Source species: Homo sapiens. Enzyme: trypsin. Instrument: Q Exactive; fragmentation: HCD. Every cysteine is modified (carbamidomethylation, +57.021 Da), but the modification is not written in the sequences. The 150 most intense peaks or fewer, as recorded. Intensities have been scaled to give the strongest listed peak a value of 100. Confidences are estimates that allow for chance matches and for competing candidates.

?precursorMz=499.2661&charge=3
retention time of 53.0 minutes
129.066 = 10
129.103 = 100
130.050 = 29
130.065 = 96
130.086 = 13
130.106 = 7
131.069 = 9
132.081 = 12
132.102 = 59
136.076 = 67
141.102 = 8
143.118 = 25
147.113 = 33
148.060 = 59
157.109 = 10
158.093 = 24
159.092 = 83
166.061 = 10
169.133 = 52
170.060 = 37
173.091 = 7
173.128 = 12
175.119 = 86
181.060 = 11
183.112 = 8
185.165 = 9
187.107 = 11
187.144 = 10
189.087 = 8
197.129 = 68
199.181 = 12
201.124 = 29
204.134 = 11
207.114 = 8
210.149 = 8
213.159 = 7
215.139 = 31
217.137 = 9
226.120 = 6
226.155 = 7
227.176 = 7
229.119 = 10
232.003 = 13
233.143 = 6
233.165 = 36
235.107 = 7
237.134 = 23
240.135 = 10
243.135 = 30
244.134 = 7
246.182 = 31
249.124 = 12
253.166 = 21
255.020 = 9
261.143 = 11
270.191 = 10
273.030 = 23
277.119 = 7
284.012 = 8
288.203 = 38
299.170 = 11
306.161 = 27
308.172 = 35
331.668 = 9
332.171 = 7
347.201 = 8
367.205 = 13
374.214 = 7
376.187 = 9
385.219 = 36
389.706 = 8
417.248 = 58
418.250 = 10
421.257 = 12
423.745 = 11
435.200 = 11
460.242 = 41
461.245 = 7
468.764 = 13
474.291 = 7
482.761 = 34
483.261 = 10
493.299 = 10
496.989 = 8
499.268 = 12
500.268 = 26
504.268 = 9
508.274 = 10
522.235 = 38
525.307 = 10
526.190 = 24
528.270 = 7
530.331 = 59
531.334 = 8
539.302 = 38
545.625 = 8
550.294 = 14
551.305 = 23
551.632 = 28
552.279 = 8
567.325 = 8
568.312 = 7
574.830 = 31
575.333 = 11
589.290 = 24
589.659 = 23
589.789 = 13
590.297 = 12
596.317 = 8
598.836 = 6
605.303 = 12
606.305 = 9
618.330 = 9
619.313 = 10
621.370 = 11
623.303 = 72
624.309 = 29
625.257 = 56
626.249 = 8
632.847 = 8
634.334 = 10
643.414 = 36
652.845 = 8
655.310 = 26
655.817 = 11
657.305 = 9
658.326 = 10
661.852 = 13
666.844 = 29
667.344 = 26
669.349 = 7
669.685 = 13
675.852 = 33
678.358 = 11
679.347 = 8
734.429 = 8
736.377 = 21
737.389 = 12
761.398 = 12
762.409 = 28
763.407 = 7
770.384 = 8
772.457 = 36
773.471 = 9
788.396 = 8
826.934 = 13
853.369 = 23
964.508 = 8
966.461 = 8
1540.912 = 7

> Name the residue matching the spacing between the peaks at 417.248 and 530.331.
Spacing 113.083 -> leucine or isoleucine (L/I), residue mass 113.084.

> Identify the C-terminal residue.
R, arginine.

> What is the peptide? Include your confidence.
  SGHDQ[Deamidated]VVELLLER | strong

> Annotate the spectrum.
y1-H2O	157.109
y1-NH3	158.093
y1	175.119
y3	417.248
y3 iso1	418.250
b5	526.190
y4	530.331
y4 iso1	531.334
y10-H2O(2+)	598.836
b6	625.257
y5	643.414
y6	772.457
b8	853.369
b9	966.461

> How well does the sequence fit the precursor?
The mass error is +5.8 ppm, as the calculated m/z is 499.2632.

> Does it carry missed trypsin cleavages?
The peptide contains none.

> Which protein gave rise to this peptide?
Ankyrin-2 (ANK2, Q01484), residues 309 to 321.